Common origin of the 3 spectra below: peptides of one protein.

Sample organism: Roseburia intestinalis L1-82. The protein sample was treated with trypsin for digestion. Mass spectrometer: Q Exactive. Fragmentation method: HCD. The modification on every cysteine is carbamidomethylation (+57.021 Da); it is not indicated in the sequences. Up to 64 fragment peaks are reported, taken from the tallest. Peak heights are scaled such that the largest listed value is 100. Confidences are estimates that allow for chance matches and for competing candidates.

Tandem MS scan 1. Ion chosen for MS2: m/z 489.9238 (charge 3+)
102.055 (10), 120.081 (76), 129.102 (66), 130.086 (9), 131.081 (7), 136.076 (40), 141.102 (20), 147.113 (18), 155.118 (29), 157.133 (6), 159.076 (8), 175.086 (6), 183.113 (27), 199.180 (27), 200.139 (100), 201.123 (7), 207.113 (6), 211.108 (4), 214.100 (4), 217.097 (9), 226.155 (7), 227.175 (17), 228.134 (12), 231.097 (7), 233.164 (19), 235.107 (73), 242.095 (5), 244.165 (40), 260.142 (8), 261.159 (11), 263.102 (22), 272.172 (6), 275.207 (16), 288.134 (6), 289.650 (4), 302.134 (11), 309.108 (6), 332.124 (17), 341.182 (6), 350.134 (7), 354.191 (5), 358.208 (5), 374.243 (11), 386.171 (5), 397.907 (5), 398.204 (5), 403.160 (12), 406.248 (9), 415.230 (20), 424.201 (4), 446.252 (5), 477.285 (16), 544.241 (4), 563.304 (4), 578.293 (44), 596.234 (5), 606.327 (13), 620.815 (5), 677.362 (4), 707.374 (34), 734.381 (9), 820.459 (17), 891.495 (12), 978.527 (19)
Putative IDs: {"NIDFSALTEAMKK": "99%"}
Marked peaks:
200.139  a(2)
120.081  immonium F
129.102  y(1)-H2O
707.374  y(6)
978.527  y(9)
147.113  y(1)
332.124  int(DFS-H2O)
820.459  y(7)
477.285  y(4)
275.207  y(2)
606.327  y(5)
228.134  b(2)
891.495  y(8)
302.134  int(TEA)
102.055  immonium E
130.086  y(1)-NH3
406.248  y(3)
734.381  prec++
350.134  int(DFS)
620.815  y(11)++
354.191  y(6)++
446.252  y(8)++
563.304  y(10)++
677.362  y(12)++
211.108  b(2)-NH3

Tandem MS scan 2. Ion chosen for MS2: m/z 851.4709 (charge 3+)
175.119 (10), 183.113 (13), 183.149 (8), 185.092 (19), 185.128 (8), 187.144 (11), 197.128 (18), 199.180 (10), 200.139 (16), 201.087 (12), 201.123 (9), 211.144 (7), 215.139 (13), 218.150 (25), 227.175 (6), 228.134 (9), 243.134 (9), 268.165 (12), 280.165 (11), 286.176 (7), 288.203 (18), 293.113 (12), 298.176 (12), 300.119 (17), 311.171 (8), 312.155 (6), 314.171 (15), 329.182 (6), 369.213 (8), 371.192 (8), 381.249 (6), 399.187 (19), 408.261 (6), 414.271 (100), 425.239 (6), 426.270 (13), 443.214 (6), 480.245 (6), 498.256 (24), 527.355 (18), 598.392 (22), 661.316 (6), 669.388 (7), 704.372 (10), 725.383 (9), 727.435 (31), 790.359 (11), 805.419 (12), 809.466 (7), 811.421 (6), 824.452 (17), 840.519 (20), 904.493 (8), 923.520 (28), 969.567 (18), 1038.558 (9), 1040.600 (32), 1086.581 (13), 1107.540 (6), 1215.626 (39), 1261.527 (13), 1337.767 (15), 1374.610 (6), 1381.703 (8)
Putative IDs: {"KTPVPSDVVYEPSIAELEALPVAK": "99%"}
Marked peaks:
414.271  y(4)
1215.626  b(11)
1040.600  y(10)
727.435  y(7)
923.520  b(9)
218.150  y(2)
498.256  int(PSDVV)
598.392  y(6)
840.519  y(8)
185.092  int(PS)
399.187  int(VPSD)
197.128  int(PV)
527.355  y(5)
969.567  y(9)
824.452  b(8)
300.119  int(PSD)
200.139  y(2)-H2O
314.171  int(DVV)
1337.767  y(13)
426.270  b(4)
215.139  int(EL-CO)
1086.581  b(10)
201.087  int(AE)
298.176  int(TPV)
268.165  int(PVA)
293.113  int(YE)
280.165  int(TPV-H2O)
201.123  y(2)-NH3
725.383  b(7)
243.134  int(EL)
183.149  int(LP-CO)
369.213  int(PSIA)
185.128  int(IA)
1381.703  b(13)-H2O
211.144  int(LP)
669.388  y(13)++
443.214  int(AELE)
381.249  int(ALPV)
661.316  int(PSDVVY)
408.261  b(4)-H2O

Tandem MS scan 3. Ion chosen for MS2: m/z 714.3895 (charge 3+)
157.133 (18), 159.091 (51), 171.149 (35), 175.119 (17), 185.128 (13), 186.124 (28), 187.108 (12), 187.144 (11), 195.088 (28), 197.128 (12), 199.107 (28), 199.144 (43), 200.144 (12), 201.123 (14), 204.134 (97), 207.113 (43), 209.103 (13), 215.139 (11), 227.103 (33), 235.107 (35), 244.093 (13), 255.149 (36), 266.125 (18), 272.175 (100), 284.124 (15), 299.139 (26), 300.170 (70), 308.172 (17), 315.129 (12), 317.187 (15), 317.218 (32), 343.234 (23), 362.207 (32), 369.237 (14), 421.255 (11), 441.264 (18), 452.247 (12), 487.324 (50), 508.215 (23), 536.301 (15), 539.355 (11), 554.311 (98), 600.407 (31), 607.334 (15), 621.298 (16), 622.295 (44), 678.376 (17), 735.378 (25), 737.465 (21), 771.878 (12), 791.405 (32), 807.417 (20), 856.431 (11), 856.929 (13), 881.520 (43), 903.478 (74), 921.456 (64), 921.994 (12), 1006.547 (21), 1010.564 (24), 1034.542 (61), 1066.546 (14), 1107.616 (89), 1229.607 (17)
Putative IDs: {"WLIGHAEGGLPEGSHIGLIGK": "99%"}
Marked peaks:
272.175  a(2)
554.311  y(11)++
204.134  y(2)
1107.616  y(11)
300.170  b(2)
921.456  b(9)
1034.542  b(10)
159.091  immonium W
487.324  y(5)
881.520  y(9)
227.103  int(PE)
317.218  y(3)
600.407  y(6)
199.107  int(PE-CO)
186.124  y(2)-H2O
195.088  int(GH)
1010.564  y(10)
508.215  int(PEGSH)
1006.547  a(10)
737.465  y(7)
807.417  b(7)
441.264  y(9)++
266.125  int(GHA)
678.376  b(6)
308.172  int(IGH)
621.298  int(PEGSHI)
607.334  b(5)
284.124  int(PEG)
369.237  y(7)++
856.929  b(17)++ iso1
244.093  int(EGG)
209.103  int(HA)
315.129  int(AEGG)
187.108  y(2)-NH3
856.431  b(17)++
421.255  int(LIGH)

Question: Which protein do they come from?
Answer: DUF4867 domain-containing protein (RIL182_01264, C7GDQ8).

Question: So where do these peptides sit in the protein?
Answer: NIDFSALTEAMKK (20-32), KTPVPSDVVYEPSIAELEALPVAK (32-55), WLIGHAEGGLPEGSHIGLIGK (180-200).

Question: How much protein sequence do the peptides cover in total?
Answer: 28% coverage, from 57 of 206 residues.